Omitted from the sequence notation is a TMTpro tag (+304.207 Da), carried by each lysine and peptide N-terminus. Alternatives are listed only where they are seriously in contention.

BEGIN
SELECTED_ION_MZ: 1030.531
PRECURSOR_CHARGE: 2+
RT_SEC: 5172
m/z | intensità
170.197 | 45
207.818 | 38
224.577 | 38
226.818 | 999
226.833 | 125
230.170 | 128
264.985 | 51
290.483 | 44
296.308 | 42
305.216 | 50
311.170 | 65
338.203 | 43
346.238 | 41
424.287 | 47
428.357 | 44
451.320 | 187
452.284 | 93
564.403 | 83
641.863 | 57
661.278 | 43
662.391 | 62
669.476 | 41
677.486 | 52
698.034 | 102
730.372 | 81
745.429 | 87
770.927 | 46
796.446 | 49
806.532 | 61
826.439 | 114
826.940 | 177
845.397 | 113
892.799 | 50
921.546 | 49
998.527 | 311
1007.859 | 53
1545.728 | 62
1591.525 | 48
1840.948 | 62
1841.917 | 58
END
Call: FYDDM[Oxidation]FDELLK
P(correct): 99%
Alternative assignments: none in contention
Modified residues: oxidation on M5
Molecular formula: C83[13C]14H144N14[15N]4O28S
Monoisotopic mass: 2059.0469 Da
Bond coverage: 8 of 10
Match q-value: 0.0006
Observed mass: 2059.047 Da
What each peak is:
mz,ion
305.22,intact tag
424.29,a(1)
451.32,y(1)
452.28,b(1)
564.40,y(2)
677.49,y(3)
730.37,b(3)
806.53,y(4)
845.40,b(4)
921.55,y(5)
998.53,prec-CH4SO++

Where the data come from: Protease: trypsin. Analysis was carried out on Orbitrap Fusion Lumos.